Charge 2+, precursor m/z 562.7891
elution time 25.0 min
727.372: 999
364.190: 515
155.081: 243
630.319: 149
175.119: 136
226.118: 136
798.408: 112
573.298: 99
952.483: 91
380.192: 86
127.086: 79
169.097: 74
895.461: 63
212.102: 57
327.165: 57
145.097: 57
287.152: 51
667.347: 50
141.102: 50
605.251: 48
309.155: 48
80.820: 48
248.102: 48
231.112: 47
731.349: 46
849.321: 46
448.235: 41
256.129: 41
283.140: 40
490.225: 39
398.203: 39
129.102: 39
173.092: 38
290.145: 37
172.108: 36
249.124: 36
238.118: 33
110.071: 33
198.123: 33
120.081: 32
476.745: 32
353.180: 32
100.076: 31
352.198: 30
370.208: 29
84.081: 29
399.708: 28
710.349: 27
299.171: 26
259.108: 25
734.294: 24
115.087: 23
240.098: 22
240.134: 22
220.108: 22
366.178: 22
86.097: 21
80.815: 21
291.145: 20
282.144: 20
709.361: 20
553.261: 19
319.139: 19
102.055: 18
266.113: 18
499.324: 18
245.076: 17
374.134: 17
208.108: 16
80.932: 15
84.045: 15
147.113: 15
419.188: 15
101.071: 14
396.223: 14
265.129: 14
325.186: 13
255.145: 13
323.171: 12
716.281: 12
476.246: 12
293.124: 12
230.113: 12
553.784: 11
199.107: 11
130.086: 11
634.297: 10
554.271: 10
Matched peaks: 175.119 -> y1, 290.145 -> y2, 476.246 -> y4, 573.298 -> y5, 630.319 -> y6, 727.372 -> y7, 364.190 -> y7++, 798.408 -> y8, 399.708 -> y8++, 895.461 -> y9, 448.235 -> y9++, 952.483 -> y10, 476.745 -> y10++, 173.092 -> b2, 230.113 -> b3, 327.165 -> b4, 398.203 -> b5, 709.361 -> y7-H2O, 710.349 -> y7-NH3, 155.081 -> b2-H2O, 212.102 -> b3-H2O, 309.155 -> b4-H2O, 380.192 -> b5-H2O, 145.097 -> a2, 299.171 -> a4, 370.208 -> a5, 553.784 -> parent-H2O++, 554.271 -> parent-NH3++, 141.102 -> internal-PA-CO, 169.097 -> internal-PA, 226.118 -> internal-GPA, 238.118 -> internal-TGP-H2O, 256.129 -> internal-TGP, 323.171 -> internal-GPAP, 553.261 -> internal-PGPSVD
Proposed peptide: ATGPAPGPSVDR 99%
Formula: C47H77N15O17
Matched intensity: 71%
Source protein: Microtubule-associated protein 6 (Map6, Q7TSJ2)
Location: 78-89
Residues the ladder does not order: A1-T2, S9-V10
Probable second peptide in the scan: EFDEDAEDR [z=2] - 419.188 -> y3, 490.225 -> y4, 605.251 -> y5, 734.294 -> y6, 849.321 -> y7

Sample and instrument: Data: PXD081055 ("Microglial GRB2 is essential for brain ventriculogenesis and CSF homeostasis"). The material is from Mus musculus. Sample conditions: material: whole brain; genotype: wild type (Grb2 fl/fl control). Proteins were cut into peptides with trypsin. How were the spectra acquired? On Q Exactive Plus, using HCD.